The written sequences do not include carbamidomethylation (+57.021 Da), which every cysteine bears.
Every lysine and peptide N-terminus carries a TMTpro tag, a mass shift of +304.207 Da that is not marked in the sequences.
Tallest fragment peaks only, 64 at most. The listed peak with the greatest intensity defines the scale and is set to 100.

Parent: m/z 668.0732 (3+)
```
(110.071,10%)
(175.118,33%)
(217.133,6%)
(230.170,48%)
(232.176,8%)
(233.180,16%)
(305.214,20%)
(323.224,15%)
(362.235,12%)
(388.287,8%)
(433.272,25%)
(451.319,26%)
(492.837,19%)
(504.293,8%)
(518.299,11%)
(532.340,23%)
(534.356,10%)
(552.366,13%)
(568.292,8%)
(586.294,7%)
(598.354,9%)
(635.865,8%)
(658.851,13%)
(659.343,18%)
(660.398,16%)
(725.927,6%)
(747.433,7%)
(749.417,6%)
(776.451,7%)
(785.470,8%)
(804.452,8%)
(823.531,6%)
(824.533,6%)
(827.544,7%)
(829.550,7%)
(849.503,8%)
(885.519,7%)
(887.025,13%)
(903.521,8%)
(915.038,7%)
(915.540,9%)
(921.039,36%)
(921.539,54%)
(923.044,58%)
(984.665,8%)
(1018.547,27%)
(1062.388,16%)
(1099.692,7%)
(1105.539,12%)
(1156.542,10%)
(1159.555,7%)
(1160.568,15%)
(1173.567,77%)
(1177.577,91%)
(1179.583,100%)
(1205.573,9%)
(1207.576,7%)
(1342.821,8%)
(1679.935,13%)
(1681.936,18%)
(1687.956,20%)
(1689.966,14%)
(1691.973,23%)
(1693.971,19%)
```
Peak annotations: 451.32 y1; 552.37 y2; 984.67 y3; 492.84 y3++; 1099.69 y4; 1342.82 y7; 785.47 y9++; 362.24 b1; 433.27 b2; 532.34 b3; 660.40 b4; 747.43 b5; 804.45 b6; 903.52 b7; 1018.55 b8; 725.93 b9++; 776.45 b10++; 534.36 y2-H2O; 305.21 intact tag
Sequence: GAVQSGVDKTK
Reliability: confident
Mods: only the fixed ones | Chemical formula: C69[13C]21H155N17[15N]6O26 | Theoretical neutral mass: 2001.2040 Da | Cleavages seen: 10 of 10 | From protein: Perilipin-3 (PLIN3, O60664) | Organism: Homo sapiens | Order not fixed by the main ion series: none

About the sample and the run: Species sampled: Homo sapiens. Enzyme used for proteolysis: trypsin. Instrument: Orbitrap Exploris 480; fragmentation: HCD.